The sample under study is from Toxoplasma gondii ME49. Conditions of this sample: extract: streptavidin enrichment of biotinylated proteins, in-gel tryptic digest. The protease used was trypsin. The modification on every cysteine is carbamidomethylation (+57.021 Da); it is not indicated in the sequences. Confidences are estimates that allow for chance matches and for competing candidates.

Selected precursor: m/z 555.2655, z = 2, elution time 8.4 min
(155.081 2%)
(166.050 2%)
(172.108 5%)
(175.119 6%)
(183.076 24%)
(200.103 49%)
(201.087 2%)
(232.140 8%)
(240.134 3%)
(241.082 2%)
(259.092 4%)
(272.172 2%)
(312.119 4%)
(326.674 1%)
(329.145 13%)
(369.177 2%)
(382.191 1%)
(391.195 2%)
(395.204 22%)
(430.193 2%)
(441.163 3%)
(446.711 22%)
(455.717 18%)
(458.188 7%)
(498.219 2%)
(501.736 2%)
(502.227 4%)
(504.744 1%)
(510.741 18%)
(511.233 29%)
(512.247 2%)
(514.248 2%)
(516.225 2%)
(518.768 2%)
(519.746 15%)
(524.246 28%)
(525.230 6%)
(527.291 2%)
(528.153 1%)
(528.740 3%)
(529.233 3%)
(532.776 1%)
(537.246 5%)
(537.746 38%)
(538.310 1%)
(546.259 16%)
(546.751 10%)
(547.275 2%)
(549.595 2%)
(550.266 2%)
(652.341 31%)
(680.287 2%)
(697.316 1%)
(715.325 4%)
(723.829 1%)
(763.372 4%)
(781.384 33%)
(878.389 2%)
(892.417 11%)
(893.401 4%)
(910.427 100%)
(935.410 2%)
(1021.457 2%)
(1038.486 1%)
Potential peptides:
1. AQEEKEYGR | confident, 99%
Modifications: none; Error: +1.4 ppm; Share of listed intensity explained: 84%; Source protein: STEEP1 domain-containing protein (TGME49_269410, S8EY60); Protein's organism: Toxoplasma gondii; Precursor neutral mass: 1108.516 Da
Fragment annotation: a2 at 172.108; y1 at 175.119; b2-NH3 at 183.076; b2 at 200.103; y2 at 232.140; int. EE-H2O at 241.082; int. EE at 259.092; b3-NH3 at 312.119; y5^2+ at 326.674; b3 at 329.145; y6-H2O^2+ at 382.191; y6^2+ at 391.195; y3 at 395.204; a4 at 430.193; b4-NH3 at 441.163; y7-H2O^2+ at 446.711; y7^2+ at 455.717; b4 at 458.188; y8-H2O^2+ at 510.741; y8-NH3^2+ at 511.233; y8^2+ at 519.746; y4 at 524.246; parent-H2O^2+ at 546.259; parent-NH3^2+ at 546.751; y5 at 652.341; b6-H2O at 697.316; b6 at 715.325; y6-H2O at 763.372; y6 at 781.384; b7 at 878.389; y7-H2O at 892.417; y7-NH3 at 893.401; y7 at 910.427; b8 at 935.410; y8-NH3 at 1021.457; y8 at 1038.486